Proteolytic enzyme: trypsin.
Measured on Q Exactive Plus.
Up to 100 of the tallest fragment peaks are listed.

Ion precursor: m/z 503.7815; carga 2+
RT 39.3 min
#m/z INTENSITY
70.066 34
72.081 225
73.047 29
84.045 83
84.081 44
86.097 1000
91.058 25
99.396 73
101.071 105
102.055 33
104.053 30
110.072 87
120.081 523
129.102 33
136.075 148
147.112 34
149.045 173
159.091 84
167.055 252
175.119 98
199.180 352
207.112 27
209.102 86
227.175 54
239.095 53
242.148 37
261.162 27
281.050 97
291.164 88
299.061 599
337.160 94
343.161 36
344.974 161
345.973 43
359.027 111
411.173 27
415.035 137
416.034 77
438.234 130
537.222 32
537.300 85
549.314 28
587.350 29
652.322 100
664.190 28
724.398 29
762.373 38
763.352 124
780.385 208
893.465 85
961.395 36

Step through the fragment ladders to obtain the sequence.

A precursor at m/z 503.7815 with charge 2+ means a neutral mass of 1005.548 Da.

For the y series, read from the C-terminus and start from water plus a proton (19.018):
y1 147.112: +128.094 = K
y3 291.164: +144.052 = perhaps G + S (order unknown)
y4 438.234: +147.070 = F
y5 537.300: +99.066 = V
y6 652.322: +115.022 = D
y7 780.385: +128.063 = Q
y8 893.465: +113.080 = L/I
Intact peptide (MH+) less the final y ion: 113.09 = L/I

That gives LLQDVF<gap 144.052>K; these steps do not settle the rest. L stands for leucine or isoleucine, which have the same mass.

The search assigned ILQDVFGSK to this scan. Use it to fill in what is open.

144.052 = GS (calculated 144.053)
The peptide's calculated mass is 1005.549 Da.

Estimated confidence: very strong, 99%
What each peak is: 147.112 is y1, 291.164 is y3, 438.234 is y4, 537.300 is y5, 652.322 is y6, 780.385 is y7, 893.465 is y8, 227.175 is b2, 129.102 is y1-H2O, 762.373 is y7-H2O, 763.352 is y7-NH3, 199.180 is a2, 242.148 is internal LQ, 343.161 is internal QDV, 72.081 is Imm-V, 84.045 is Imm-Q-NH3, 84.081 is Imm-K-NH3, 86.097 is Imm-L/I, 101.071 is Imm-Q, 120.081 is Imm-F